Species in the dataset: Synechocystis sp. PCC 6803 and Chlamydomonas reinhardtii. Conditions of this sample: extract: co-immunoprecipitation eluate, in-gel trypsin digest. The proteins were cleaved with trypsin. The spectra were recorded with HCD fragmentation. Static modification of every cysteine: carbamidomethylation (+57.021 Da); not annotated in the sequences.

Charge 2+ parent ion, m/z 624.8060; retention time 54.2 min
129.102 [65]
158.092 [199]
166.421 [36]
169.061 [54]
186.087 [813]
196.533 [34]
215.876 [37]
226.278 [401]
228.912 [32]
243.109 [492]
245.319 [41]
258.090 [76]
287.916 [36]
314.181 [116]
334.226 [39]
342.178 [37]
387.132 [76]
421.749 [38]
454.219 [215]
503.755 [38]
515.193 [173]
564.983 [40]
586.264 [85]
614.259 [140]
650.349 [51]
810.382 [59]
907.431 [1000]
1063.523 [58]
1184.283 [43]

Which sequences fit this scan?
NAGVPCEQVFK
Chance of being right: 0.99

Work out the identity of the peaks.
650.349 y5 | 810.382 y6 | 907.431 y7 | 454.219 y7 2+ | 503.755 y8 2+ | 1063.523 y9 | 186.087 b2 | 243.109 b3 | 342.178 b4 | 129.102 y1-H2O | 169.061 b2-NH3 | 158.092 a2 | 314.181 a4 | 258.090 PC internal | 387.132 PCE internal | 515.193 PCEQ internal | 614.259 PCEQV internal

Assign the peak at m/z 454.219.
Ion y7 2+ is the peak at m/z 454.219: the last 7 residues (PCEQVFK), charge 2+.

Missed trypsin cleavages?
It has none.